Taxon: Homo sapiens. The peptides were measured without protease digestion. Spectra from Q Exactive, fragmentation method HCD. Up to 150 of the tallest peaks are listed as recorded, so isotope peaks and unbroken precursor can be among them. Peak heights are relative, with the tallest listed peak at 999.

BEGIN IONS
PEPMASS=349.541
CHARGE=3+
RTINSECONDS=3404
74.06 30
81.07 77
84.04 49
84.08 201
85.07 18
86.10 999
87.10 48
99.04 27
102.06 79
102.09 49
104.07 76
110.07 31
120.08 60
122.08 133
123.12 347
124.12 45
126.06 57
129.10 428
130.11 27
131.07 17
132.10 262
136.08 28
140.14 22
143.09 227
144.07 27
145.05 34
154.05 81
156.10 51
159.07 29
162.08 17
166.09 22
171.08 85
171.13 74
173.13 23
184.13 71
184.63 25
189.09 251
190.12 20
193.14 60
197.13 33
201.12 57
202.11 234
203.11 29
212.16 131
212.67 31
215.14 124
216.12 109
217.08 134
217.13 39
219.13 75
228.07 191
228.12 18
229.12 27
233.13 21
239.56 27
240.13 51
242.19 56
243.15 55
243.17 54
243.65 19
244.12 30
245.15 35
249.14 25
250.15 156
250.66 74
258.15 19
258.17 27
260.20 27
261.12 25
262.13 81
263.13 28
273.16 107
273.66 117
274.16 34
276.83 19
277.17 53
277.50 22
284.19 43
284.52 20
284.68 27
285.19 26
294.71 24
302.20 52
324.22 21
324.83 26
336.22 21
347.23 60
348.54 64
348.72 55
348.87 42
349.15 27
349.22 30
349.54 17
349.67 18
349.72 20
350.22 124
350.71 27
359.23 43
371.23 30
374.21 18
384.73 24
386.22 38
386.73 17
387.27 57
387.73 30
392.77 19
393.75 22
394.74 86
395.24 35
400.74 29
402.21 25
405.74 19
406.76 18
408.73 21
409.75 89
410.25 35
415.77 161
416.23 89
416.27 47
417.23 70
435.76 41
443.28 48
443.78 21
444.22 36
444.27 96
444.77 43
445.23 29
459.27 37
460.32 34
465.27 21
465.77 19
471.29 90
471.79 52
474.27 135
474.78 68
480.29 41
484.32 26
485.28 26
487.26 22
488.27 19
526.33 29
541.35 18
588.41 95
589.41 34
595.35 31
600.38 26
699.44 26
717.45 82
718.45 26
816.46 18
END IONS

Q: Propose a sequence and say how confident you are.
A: SELEKLKSL (0.99)

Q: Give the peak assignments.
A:
132.10 → y(1)
219.13 → y(2)
347.23 → y(3)
588.41 → y(5)
294.71 → y(5)^2
717.45 → y(6)
359.23 → y(6)^2
415.77 → y(7)^2
480.29 → y(8)^2
217.08 → b(2)
201.12 → y(2)-H2O
699.44 → y(6)-H2O
406.76 → y(7)-H2O^2
471.29 → y(8)-H2O^2
405.74 → b(7)-H2O^2
189.09 → a(2)
349.54 → p^3
371.23 → int LEK
484.32 → int LEKL
84.04 → immonium E-H2O
84.08 → immonium K-NH3
86.10 → immonium L/I
102.06 → immonium E
87.10 → immonium L/I M+1
416.27 → y(7)^2 M+1
471.79 → y(8)-H2O^2 M+1
589.41 → y(5) M+1
718.45 → y(6) M+1

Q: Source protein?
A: Leucine zipper protein 1 (LUZP1, Q86V48), residues 181 to 189.

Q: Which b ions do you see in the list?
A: b2.